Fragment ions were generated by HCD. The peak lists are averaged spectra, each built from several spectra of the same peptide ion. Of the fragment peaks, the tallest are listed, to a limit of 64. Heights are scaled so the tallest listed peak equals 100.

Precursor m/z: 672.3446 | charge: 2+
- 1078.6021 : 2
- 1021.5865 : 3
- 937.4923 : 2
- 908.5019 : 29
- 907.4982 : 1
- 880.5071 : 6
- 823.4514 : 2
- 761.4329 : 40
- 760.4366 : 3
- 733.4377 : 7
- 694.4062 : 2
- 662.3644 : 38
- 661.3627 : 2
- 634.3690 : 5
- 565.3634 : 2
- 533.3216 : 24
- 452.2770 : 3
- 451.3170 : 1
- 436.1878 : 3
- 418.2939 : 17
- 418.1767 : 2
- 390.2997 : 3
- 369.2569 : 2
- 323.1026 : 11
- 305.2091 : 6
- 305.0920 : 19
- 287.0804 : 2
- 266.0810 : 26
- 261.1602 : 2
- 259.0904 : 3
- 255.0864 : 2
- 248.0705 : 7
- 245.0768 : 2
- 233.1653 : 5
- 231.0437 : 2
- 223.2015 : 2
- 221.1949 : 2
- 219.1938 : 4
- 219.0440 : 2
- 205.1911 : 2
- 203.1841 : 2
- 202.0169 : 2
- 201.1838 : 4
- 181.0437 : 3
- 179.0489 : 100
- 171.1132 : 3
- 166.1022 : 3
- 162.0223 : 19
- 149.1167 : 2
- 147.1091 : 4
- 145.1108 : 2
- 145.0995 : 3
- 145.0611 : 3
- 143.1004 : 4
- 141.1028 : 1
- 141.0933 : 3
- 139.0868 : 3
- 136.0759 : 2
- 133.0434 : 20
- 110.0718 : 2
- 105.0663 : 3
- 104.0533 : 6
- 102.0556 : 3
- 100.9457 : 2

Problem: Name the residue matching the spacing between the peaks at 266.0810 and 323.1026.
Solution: Observed difference: 57.0216. Matching residue: glycine (G). Residue mass: 57.0215.

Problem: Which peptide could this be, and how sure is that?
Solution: [iTRAQ8plex]-IDEVFIGSC[Carbamidomethyl], 99%

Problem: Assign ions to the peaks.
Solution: 179.05: y1; 266.08: y2; 323.10: y3; 436.19: y4; 418.29: b1; 533.32: b2; 662.36: b3; 761.43: b4; 908.50: b5; 1021.59: b6; 1078.60: b7; 248.07: y2-H2O; 305.09: y3-H2O; 418.18: y4-H2O; 390.30: a1; 634.37: a3; 733.44: a4; 880.51: a5; 145.06: internal GS; 171.11: internal IG; 233.17: internal FI-CO; 245.08: internal DE; 261.16: internal FI; 102.06: immonium E; 133.04: immonium C(cam); 305.21: tag ion